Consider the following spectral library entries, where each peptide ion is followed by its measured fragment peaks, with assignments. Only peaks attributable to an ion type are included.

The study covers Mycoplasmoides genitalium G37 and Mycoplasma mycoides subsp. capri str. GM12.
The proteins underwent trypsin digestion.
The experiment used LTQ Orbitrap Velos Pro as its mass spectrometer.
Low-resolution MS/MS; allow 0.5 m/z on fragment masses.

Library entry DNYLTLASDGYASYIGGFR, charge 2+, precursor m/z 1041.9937
ion 436.25: 201 (y4)
ion 549.34: 195 (y5)
ion 712.51: 300 (y6)
ion 774.43: 200 (b7-NH3)
ion 799.51: 564 (y7)
ion 870.51: 707 (y8)
ion 1090.69: 395 (y10)
ion 1195.61: 223 (b11-H2O)
ion 1205.69: 353 (y11)
ion 1213.77: 369 (b11)
ion 1284.77: 209 (b12)
ion 1292.69: 1000 (y12)
ion 1363.78: 569 (y13)
ion 1476.78: 284 (y14)
ion 1577.94: 270 (y15)
ion 1629.95: 219 (b15-H2O)
ion 1648.03: 380 (b15)
Confidence in the match: confident

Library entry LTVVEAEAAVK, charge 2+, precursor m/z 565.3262
ion 215.17: 112 (b2)
ion 296.29: 215 (b3-H2O)
ion 388.25: 87 (y4)
ion 413.30: 215 (b4)
ion 458.40: 321 (y9++)
ion 517.42: 116 (y5)
ion 542.60: 173 (b5)
ion 556.73: 1000 (prec-H2O++)
ion 588.46: 307 (y6)
ion 613.60: 71 (b6)
ion 717.47: 765 (y7)
ion 718.49: 210 (y7 M+1)
ion 742.65: 88 (b7)
ion 813.70: 75 (b8)
ion 816.60: 919 (y8)
ion 884.67: 83 (b9)
ion 915.67: 795 (y9)
ion 916.72: 267 (y9 M+1)
ion 965.71: 93 (b10-H2O)
ion 983.78: 185 (b10)
Confidence in the match: confident